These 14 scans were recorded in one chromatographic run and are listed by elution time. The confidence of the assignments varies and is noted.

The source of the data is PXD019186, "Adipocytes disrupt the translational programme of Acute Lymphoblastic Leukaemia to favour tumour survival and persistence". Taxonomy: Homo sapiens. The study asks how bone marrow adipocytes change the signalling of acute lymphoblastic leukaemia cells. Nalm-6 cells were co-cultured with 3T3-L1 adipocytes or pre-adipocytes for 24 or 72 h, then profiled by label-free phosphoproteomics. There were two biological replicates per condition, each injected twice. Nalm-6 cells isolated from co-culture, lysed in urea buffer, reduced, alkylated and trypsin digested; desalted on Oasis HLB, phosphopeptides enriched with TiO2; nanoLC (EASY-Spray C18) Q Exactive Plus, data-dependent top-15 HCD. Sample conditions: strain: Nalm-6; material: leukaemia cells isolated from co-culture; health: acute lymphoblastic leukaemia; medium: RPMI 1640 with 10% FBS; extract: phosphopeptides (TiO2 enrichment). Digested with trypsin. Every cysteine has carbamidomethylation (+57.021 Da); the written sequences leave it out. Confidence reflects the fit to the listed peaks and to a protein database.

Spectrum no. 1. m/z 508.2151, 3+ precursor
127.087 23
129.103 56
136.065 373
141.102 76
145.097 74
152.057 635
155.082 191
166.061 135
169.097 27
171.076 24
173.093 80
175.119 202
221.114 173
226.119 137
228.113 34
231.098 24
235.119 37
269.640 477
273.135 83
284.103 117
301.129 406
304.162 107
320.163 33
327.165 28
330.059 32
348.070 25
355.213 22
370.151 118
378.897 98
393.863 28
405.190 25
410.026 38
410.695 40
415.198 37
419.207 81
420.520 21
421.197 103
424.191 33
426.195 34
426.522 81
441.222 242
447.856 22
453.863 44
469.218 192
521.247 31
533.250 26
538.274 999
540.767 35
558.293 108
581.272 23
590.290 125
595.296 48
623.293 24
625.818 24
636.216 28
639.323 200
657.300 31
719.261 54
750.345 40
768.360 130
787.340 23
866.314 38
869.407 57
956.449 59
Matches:
- YHS(ph)VSTETPHER: 98%
Annotated peaks: y1 = 175.119 | y3(2+) = 221.114 | internal TE = 231.098 | internal PH = 235.119 | y4(2+) = 269.640 | a2 = 273.135 | b4(2+) = 284.103 | b2 = 301.129 | y2 = 304.162 | y5(2+) = 320.163 | b3-H3PO4 = 370.151 | y3-NH3 = 424.191 | y3 = 441.222 | y11(3+) = 453.863 | b4-H3PO4 = 469.218 | y4-NH3 = 521.247 | y4 = 538.274 | b5-H2O = 636.216 | y5 = 639.323 | b6-H3PO4 = 657.300 | y6-H2O = 750.345 | y6 = 768.360 | b7-H2O = 866.314 | y7 = 869.407 | y8 = 956.449

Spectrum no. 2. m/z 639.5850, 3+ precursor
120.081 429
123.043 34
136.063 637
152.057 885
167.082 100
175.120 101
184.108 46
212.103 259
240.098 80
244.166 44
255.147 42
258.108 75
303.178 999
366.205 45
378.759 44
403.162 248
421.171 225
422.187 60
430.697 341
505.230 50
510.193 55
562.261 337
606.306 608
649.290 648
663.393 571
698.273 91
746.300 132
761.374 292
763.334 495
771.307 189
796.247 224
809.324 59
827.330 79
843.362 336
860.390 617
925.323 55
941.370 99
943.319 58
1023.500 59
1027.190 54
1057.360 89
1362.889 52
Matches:
- STS(ph)HTSDFNPNSGSDQR: 30%
- S(ph)TSHTSDFNPNSGSDQR: 25%
- ST(ph)SHTSDFNPNSGSDQR: 20%
- STSHTS(ph)DFNPNSGSDQR: 15%
Annotated peaks for the leading candidate: immonium F = 120.081 | y1 = 175.120 | internal NP-CO = 184.108 | internal NP = 212.103 | b3-H3PO4 = 258.108 | y2 = 303.178 | y8-NH3(2+) = 422.187 | y8(2+) = 430.697 | y4 = 505.230 | y5 = 562.261 | y6 = 649.290 | b7-H3PO4 = 698.273 | y7-NH3 = 746.300 | y7 = 763.334 | b7 = 796.247 | y8-NH3 = 843.362 | y8 = 860.390 | b8 = 943.319 | b9 = 1057.360

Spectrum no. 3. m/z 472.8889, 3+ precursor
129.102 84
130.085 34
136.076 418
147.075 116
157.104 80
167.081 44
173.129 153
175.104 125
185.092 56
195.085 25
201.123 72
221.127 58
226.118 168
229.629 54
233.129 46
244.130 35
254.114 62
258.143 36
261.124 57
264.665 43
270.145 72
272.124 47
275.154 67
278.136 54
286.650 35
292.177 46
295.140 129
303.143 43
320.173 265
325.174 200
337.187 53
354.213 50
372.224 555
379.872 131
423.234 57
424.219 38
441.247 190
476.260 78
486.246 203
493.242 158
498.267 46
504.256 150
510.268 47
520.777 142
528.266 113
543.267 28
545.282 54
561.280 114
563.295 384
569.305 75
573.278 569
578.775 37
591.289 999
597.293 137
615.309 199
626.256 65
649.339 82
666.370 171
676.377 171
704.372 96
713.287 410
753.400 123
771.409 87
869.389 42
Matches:
- RYPSSISSS(ph)PQK: 95%
Annotated peaks: y1-H2O = 129.102 | y1-NH3 = 130.085 | immonium Y = 136.076 | internal PS-H2O = 167.081 | internal SI-CO = 173.129 | internal PS = 185.092 | internal SI = 201.123 | y4-H3PO4(2+) = 221.127 | internal PQ = 226.118 | internal YP-CO = 233.129 | internal PSS-H2O = 254.114 | y2-NH3 = 258.143 | internal YP = 261.124 | internal PSS = 272.124 | a2 = 292.177 | b2-NH3 = 303.143 | b2 = 320.173 | y3-H2O = 354.213 | y3 = 372.224 | y4-H3PO4 = 441.247 | a4 = 476.260 | b4-H2O = 486.246 | b4 = 504.256 | a5 = 563.295 | b5-H2O = 573.278 | b5 = 591.289 | y6-H3PO4 = 615.309 | y5 = 626.256 | a6 = 676.377 | b6 = 704.372 | y6 = 713.287

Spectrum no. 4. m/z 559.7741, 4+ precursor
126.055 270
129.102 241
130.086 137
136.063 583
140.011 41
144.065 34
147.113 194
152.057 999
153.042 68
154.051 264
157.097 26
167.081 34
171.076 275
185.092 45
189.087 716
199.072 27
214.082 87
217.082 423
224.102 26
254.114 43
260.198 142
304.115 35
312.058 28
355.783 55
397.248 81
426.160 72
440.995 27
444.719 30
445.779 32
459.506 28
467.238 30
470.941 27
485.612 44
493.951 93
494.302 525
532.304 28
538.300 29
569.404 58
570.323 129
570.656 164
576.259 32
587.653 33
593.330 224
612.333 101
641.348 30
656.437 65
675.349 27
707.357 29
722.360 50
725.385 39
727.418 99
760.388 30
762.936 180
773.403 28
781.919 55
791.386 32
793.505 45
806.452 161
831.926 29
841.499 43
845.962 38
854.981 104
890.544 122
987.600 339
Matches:
- SESGS(ph)PSAGGHSKPPHSPLVLK: 95%
Annotated peaks: y1-H2O = 129.102 | y1-NH3 = 130.086 | y1 = 147.113 | internal PS-CO = 157.097 | internal PS-H2O = 167.081 | internal PS = 185.092 | a2 = 189.087 | b2-H2O = 199.072 | b2 = 217.082 | y2 = 260.198 | b3 = 304.115 | internal SGS(ph) = 312.058 | y7(2+) = 397.248 | y8(2+) = 445.779 | y9(2+) = 494.302 | y5 = 569.404 | y17(3+) = 570.323 | y17(3+) 13C = 570.656 | b13-H3PO4(2+) = 576.259 | y6 = 656.437 | y14(2+) = 727.418 | y15(2+) = 762.936 | y16(2+) = 806.452 | y17(2+) = 854.981 | y8 = 890.544 | y9 = 987.600

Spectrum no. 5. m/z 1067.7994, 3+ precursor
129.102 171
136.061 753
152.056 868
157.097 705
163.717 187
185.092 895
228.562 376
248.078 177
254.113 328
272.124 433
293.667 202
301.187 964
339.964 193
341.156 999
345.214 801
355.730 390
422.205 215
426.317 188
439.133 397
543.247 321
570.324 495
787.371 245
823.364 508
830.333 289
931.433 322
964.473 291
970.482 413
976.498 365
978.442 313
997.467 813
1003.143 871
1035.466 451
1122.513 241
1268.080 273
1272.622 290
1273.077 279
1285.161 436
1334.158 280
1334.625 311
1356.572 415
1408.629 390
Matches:
- SPSPSSPAAVNHHSSSDISPVSNESTSSS(ph)PGK: 45%
- SPSPSSPAAVNHHSSSDISPVSNESTS(ph)SSPGK: 10%
- SPSPSSPAAVNHHSSSDISPVSNES(ph)TSSSPGK: 10%
- SPSPSSPAAVNHHSSSDISPVSNESTSS(ph)SPGK: 10%
Annotated peaks for the leading candidate: y1-H2O = 129.102 | a2 = 157.097 | b2 = 185.092 | b3-H2O = 254.113 | b3 = 272.124 | y3 = 301.187 | b6 = 543.247 | y16-H3PO4(2+) = 787.371 | b17(2+) = 823.364 | y8 = 830.333 | y13 = 1356.572

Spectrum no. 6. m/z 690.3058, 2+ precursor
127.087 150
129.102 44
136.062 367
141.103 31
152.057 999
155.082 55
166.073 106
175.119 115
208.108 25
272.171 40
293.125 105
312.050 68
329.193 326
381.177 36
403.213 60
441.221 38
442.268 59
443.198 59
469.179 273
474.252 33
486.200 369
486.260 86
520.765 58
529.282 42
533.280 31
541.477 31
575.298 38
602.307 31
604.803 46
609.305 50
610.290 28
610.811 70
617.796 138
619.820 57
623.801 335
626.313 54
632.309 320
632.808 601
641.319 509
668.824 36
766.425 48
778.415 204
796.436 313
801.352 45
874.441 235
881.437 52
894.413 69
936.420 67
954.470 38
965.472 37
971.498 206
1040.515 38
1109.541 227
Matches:
- GPSS(ph)PPTTTAPMR: 95%
Annotated peaks: a2 = 127.087 | b2 = 155.082 | y1 = 175.119 | y3 = 403.213 | y4 = 474.252 | y10-H3PO4(2+) = 520.765 | y5 = 575.298 | prec-H3PO4(2+) = 641.319 | y8 = 874.441 | y9-NH3 = 954.470 | y9 = 971.498 | y10-H3PO4 = 1040.515

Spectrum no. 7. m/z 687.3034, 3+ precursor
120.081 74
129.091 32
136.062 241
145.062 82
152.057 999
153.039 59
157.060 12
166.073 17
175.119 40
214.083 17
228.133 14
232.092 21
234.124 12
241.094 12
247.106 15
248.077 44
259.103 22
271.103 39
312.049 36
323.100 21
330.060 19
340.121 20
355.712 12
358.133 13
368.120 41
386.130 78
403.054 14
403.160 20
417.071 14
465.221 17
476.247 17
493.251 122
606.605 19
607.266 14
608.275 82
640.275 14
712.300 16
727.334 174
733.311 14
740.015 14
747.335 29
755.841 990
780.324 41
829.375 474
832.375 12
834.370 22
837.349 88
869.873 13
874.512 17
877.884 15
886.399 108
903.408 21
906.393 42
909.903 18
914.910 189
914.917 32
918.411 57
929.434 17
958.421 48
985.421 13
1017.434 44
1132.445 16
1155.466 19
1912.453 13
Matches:
- GSTHRIPWS(ph)LAS(ph)HGHTR: 30%
- GSTHRIPWS(ph)LASHGHT(ph)R: 10%
- GSTHRIPWSLAS(ph)HGHT(ph)R: 5%
Annotated peaks for the leading candidate: b2 = 145.062 | y1 = 175.119 | y10-H3PO4(2+) = 607.266 | b10(2+) = 608.275 | y8 = 958.421

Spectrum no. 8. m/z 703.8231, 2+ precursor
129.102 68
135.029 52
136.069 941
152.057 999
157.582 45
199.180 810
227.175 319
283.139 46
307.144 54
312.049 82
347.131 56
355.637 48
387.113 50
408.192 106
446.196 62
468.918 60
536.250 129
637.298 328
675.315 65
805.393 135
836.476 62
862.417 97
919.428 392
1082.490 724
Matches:
- IIYGGS(ph)VTGATCK: 99%
Annotated peaks: y1-H2O = 129.102 | a2 = 199.180 | b2 = 227.175 | y2 = 307.144 | y3 = 408.192 | y5 = 536.250 | y6 = 637.298 | y8-H3PO4 = 805.393 | y9-H3PO4 = 862.417 | y10-H3PO4 = 919.428 | b11-H2O = 1082.490

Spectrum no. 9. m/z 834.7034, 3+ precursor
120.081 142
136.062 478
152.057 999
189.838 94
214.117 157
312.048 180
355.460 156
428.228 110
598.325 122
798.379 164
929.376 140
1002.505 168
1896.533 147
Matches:
- VNSNGKES(ph)PGSSEFFQEAVSHGK: 45%
- VNS(ph)NGKESPGSSEFFQEAVSHGK: 5%
Annotated peaks for the leading candidate: immonium F = 120.081 | b2 = 214.117 | y4 = 428.228 | y6 = 598.325 | b8-H3PO4 = 798.379 | y9 = 1002.505

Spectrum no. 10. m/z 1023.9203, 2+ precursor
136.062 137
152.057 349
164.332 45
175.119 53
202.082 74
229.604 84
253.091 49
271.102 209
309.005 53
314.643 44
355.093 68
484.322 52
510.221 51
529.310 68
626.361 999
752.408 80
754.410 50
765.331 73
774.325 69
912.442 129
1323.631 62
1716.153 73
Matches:
- NSSLGS(ph)PSNLCGS(ph)PPGSIR: 60%
- NSS(ph)LGSPSNLCGS(ph)PPGSIR: 20%
Annotated peaks for the leading candidate: y1 = 175.119 | b2 = 202.082 | b3-H2O = 271.102 | y5 = 529.310 | y6 = 626.361 | y8-H3PO4 = 752.408 | y15-H3PO4(2+) = 774.325 | y9-H3PO4 = 912.442 | y13-H3PO4 = 1323.631

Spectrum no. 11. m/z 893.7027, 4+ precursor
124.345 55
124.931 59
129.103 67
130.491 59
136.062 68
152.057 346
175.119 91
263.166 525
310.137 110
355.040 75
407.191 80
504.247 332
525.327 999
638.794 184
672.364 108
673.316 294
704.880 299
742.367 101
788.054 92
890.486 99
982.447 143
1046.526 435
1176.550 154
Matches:
- KQDAETPPPPDPPAPETLLAPPPLPST(ph)PDPPRR: 40%
- KQDAETPPPPDPPAPETLLAPPPLPS(ph)TPDPPRR: 20%
Annotated peaks for the leading candidate: y1 = 175.119 | y4(2+) = 263.166 | internal PPPD = 407.191 | internal PPPPD = 504.247 | y4 = 525.327 | b6 = 673.316 | b11 = 1176.550

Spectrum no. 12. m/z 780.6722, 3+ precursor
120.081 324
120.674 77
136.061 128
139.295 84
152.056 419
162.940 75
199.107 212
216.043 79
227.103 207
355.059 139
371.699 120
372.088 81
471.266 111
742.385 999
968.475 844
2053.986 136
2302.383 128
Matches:
- SAMDS(ph)PVPASMFAPEPSSPGAAR: 35%
- S(ph)AMDSPVPASMFAPEPSSPGAAR: 10%
- SAMDSPVPAS(ph)MFAPEPSSPGAAR: 10%
Annotated peaks for the leading candidate: immonium F = 120.081 | internal PE-CO = 199.107 | internal PE = 227.103 | y8(2+) = 371.699 | y5 = 471.266 | y8 = 742.385 | y10 = 968.475

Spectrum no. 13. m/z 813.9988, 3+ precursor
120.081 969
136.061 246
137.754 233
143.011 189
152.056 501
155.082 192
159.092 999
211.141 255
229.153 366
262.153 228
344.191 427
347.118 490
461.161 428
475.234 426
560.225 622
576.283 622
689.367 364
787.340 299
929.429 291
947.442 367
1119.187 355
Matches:
- WCNVQSTQDEFEELTMS(ph)QK: 90%
Annotated peaks: immonium F = 120.081 | immonium W = 159.092 | y3-H3PO4 = 344.191 | b2 = 347.118 | b3 = 461.161 | y4-H3PO4 = 475.234 | b4 = 560.225 | y5-H3PO4 = 576.283 | y6-H3PO4 = 689.367 | y6 = 787.340 | y8-H3PO4 = 947.442

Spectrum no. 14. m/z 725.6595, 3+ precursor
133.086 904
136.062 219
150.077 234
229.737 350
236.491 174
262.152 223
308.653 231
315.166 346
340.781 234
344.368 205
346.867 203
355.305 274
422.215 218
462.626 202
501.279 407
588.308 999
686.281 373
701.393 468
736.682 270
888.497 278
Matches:
- NSLLAGGDDDTMSVISGIS(ph)SR: 80%
- NSLLAGGDDDTMSVISGISS(ph)R: 10%
Annotated peaks for the leading candidate: y2 = 262.152 | b3 = 315.166 | y5-H3PO4 = 501.279 | y6-H3PO4 = 588.308 | y6 = 686.281 | y7-H3PO4 = 701.393